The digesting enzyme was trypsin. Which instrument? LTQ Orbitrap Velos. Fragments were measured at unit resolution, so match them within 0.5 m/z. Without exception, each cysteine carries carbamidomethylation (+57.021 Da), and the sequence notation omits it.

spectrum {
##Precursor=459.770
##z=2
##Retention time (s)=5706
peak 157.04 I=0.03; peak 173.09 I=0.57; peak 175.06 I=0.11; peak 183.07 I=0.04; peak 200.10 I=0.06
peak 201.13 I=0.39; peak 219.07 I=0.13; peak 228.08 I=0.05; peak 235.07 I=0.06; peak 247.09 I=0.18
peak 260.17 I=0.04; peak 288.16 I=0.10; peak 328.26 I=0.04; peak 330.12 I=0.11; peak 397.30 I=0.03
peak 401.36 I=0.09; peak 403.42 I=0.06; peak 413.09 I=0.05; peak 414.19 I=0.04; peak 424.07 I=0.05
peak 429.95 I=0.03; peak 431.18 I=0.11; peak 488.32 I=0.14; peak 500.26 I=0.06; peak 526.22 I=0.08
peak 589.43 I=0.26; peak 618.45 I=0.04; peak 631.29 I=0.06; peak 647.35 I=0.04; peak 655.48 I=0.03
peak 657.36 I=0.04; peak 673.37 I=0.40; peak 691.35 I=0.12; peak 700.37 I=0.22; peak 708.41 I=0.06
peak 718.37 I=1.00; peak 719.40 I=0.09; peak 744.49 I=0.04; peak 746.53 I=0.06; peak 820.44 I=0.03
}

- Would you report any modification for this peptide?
  None to report.

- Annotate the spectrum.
  y1 +R: 175.06
y2 +L: 288.16
y3 +L: 401.36
y4 +S: 488.32
y5 +T: 589.43
y6 +E: 718.37
b2 +SI: 201.13
b3 +E: 330.12
b4 +T: 431.18
b6 +SL: 631.29
b7 +L: 744.49
y1-H2O: 157.04
y6-H2O: 700.37
b2-H2O: 183.07
b4-H2O: 413.09
b5-H2O: 500.26
a2: 173.09
y6 13C: 719.40

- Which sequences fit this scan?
  #1 SIETSLLR (firm, 99%)

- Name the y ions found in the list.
  y1, y2, y3, y4, y5 and y6.

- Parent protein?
  3-hydroxyacyl-CoA dehydrogenase, NAD binding domain family protein (CGC20_29325, A0A504X222), residues 52 to 59.